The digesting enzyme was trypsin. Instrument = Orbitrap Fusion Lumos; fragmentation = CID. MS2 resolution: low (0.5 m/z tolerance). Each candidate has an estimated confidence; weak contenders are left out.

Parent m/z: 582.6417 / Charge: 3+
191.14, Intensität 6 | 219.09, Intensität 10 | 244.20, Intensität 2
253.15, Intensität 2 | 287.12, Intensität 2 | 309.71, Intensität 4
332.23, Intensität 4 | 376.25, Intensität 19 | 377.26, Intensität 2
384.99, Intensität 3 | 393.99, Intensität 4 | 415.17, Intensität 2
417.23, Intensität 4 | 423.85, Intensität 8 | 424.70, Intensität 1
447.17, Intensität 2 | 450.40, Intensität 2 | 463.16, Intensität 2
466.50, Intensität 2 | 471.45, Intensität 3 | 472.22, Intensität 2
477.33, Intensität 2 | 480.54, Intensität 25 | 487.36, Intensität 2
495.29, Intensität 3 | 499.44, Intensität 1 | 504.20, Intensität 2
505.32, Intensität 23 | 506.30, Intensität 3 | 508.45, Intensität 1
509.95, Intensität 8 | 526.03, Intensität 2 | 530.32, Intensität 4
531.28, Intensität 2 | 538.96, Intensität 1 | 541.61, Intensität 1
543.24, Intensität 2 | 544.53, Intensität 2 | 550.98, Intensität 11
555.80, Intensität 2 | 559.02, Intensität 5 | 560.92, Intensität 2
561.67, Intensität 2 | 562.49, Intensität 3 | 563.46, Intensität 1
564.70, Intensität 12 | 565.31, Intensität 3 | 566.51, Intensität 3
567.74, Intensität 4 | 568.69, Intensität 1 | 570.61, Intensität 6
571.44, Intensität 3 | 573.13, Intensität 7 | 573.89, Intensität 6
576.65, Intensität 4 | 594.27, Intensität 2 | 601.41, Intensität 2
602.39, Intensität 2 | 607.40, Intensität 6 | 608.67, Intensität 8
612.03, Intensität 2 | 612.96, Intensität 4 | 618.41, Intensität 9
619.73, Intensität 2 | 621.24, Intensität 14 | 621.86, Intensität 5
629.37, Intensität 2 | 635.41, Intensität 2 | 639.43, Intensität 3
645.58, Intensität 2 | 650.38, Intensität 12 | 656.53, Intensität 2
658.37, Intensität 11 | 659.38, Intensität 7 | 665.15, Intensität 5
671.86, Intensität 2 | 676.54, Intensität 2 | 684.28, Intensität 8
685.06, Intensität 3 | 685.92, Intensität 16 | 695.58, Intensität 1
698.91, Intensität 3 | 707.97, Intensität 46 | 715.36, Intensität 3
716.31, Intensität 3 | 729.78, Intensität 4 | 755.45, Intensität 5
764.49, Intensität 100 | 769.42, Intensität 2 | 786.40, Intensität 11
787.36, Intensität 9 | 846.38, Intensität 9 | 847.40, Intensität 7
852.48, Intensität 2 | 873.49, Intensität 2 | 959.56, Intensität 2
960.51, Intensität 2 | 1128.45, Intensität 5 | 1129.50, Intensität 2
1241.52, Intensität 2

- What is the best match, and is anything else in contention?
  AFLDFYHSFLEK(tmt)
Chance of being right: 99%

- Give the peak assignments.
  376.25 (y1), 505.32 (y2), 618.41 (y3), 495.29 (y6^2), 650.38 (y8^2), 707.97 (y9^2), 764.49 (y10^2), 219.09 (b2), 332.23 (b3), 447.17 (b4), 594.27 (b5), 1128.45 (b9), 564.70 (b9^2), 621.24 (b10^2), 685.92 (b11^2), 601.41 (y3-NH3), 191.14 (a2), 377.26 (y1 M+1), 506.30 (y2 M+1), 1129.50 (b9 M+1)

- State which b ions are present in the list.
  b2, b3, b4, b5, b9, b10 and b11.